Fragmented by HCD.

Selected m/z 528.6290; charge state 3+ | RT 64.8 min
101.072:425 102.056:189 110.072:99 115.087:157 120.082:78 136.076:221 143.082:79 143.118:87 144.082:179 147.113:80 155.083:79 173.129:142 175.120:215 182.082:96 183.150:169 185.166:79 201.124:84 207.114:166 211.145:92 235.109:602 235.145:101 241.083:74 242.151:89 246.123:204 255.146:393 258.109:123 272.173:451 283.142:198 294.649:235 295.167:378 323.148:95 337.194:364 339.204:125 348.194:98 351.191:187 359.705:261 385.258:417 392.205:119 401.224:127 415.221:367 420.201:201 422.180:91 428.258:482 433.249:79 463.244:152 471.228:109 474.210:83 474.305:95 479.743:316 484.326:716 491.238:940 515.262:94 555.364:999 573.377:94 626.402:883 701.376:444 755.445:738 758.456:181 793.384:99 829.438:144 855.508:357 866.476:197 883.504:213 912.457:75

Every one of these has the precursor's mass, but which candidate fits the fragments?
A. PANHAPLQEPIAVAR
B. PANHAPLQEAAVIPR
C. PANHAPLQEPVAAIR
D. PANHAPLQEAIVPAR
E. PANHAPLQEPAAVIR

Choose B, PANHAPLQEAAVIPR.

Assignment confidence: high
Peak labels: 101.072: imm Q, 102.056: imm E, 110.072: imm H, 115.087: int(AA-CO), 143.082: int(AA), 175.120: y1, 183.150: int(PL-CO), 211.145: int(PL), 242.151: int(LQ), 246.123: b5++, 255.146: a3, 258.109: int(QE), 272.173: y2, 283.142: b3, 294.649: b6++, 323.148: int(ANH), 339.204: int(PLQ), 351.191: b7++, 385.258: y3, 392.205: a4, 415.221: b8++, 420.201: b4, 433.249: y8-H2O++, 463.244: a5, 471.228: b9-NH3++, 474.210: b5-NH3, 479.743: b9++, 484.326: y4, 491.238: b5, 515.262: b10++, 555.364: y5, 626.402: y6, 701.376: b7, 755.445: y7, 829.438: b8, 866.476: y8-NH3, 883.504: y8